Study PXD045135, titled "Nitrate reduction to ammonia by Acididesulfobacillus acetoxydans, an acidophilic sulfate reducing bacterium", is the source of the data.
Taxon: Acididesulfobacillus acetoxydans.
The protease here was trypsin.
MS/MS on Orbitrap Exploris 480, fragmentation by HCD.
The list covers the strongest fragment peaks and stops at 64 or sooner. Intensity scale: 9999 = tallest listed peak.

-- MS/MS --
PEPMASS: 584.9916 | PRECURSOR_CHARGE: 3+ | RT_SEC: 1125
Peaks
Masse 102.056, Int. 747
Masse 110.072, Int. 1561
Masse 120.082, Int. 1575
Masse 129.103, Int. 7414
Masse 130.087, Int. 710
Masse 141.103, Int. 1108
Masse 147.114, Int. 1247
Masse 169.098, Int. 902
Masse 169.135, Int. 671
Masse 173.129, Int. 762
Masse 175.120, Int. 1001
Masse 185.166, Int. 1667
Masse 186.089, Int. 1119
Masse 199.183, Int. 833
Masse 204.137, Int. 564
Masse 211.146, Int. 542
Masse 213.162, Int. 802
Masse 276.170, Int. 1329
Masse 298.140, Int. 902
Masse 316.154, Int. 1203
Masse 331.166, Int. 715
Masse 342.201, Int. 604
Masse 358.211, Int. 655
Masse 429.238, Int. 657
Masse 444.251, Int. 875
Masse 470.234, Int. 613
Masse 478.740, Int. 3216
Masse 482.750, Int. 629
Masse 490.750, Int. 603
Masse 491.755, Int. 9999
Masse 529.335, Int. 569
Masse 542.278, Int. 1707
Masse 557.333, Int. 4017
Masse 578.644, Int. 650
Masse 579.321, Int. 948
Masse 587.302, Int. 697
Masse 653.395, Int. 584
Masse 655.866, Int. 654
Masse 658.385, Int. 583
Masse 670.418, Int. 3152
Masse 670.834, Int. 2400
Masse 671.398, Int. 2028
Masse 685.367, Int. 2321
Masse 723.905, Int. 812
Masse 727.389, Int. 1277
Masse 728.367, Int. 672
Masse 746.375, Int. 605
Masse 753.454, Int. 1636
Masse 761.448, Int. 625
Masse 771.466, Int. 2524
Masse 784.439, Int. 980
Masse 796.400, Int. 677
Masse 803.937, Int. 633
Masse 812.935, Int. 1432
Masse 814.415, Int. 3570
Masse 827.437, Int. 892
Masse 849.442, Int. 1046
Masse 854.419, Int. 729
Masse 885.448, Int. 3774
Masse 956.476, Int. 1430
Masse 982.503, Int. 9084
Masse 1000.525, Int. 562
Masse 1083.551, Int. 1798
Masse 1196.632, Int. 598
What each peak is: 147.114 y1 +K | 204.137 y2 +G | 685.367 y6 | 814.415 y7 +E | 885.448 y8 +A | 982.503 y9 +P | 491.755 y9^2 | 1083.551 y10 +T | 542.278 y10^2 | 1196.632 y11 +L | 812.935 y15^2 | 331.166 b3 +KSD | 444.251 b4 +L | 557.333 b5 +I | 670.418 b6 +L | 771.466 b7 +T | 803.937 b15^2 | 129.103 y1-H2O | 130.087 y1-NH3 | 796.400 y7-H2O | 482.750 y9-H2O^2 | 653.395 b6-NH3 | 753.454 b7-H2O | 529.335 a5 | 579.321 prec-NH3^3 | 141.103 int PA-CO | 169.098 int PA | 298.140 int PAE | 316.154 int SDL | 429.238 int SDLI | 102.056 imm. E
Peptide: KSDLILTPAEVERD[Dehydrated]GK [50%] / KSDLILTPAEVE[Dehydrated]RDGK [35%]
Protein match: Sulphite reductase, subunit A (DEACI_4025, A0A8S0WIA2)
Residues: 428-443
Taxon: Acididesulfobacillus acetoxydans